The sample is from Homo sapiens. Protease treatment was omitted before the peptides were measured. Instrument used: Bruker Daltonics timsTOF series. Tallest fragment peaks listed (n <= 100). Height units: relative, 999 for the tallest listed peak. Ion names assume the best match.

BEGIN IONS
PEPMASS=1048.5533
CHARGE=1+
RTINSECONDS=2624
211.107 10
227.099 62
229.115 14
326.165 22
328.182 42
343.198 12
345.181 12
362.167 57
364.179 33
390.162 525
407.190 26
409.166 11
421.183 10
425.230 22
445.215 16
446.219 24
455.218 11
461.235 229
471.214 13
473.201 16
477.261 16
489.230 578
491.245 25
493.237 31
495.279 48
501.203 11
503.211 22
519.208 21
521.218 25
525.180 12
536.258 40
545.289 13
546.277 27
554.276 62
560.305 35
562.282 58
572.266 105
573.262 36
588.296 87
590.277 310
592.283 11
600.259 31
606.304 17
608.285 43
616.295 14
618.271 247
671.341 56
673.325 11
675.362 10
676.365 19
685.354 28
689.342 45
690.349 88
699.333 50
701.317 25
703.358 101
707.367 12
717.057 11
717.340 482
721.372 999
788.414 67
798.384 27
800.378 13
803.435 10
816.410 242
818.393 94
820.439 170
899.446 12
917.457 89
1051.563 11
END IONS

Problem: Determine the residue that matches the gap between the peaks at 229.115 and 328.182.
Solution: The gap equals 99.067 and corresponds to valine (V), which has a residue mass of 99.068.

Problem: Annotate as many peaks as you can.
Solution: 721.372 y6+; 489.230 int. VPEY; 390.162 int. PEY; 717.340 b6+; 590.277 int. PEYVT; 816.410 b7+; 820.439 y7+; 703.358 y6-H2O+; 917.457 b8+; 788.414 a7+; 227.099 int. PE; 554.276 b5+; 699.333 b6-H2O+; 495.279 y4+; 689.342 a6+; 328.182 b3+; 536.258 b5-H2O+; 364.179 int. YVT; 798.384 b7-H2O+; 425.230 b4+; 326.165 int. VPE; 606.304 y5-H2O+; 477.261 y4-H2O+; 229.115 b2+; 899.446 b8-H2O+

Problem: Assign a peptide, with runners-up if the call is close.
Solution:
1. EVVPEYVTL [0.99]

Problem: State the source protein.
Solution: Protein disulfide-isomerase TMX3 (TMX3, Q96JJ7), residues 186 to 194.

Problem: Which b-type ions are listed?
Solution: b2, b3, b4, b5, b6, b7 and b8.